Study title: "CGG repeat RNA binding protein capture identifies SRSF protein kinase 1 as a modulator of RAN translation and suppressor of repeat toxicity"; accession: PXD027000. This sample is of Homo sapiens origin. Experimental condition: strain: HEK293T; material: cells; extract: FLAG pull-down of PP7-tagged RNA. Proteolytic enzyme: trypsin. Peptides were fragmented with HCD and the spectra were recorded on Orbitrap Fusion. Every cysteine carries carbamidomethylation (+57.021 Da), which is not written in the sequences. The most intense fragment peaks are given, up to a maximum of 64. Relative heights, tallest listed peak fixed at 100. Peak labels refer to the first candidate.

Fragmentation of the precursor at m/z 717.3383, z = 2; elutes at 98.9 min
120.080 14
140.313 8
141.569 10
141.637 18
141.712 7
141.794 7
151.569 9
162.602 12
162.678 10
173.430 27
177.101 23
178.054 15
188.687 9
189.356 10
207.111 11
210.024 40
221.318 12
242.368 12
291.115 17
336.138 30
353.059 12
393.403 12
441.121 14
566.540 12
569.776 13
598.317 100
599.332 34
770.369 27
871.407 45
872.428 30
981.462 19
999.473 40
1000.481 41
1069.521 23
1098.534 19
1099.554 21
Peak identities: 598.317 y6 | 770.369 y8 | 871.407 y9 | 999.473 y10 | 1098.534 y11 | 336.138 b3 | 981.462 y10-18 | 177.101 a2 | 120.080 imm. F | 1000.481 y10 isotope
Best hit: GFMVQTGDPTGTGR(+10)
Assignment confidence: very likely
Calculated monoisotopic mass: 1432.6644 Da
Precursor error: -1.7 ppm
Share of listed intensity explained: 47%
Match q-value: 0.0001
Protein's organism: Homo sapiens
Order not fixed by the main ion series: G1-M3, G7-D8, P9-R14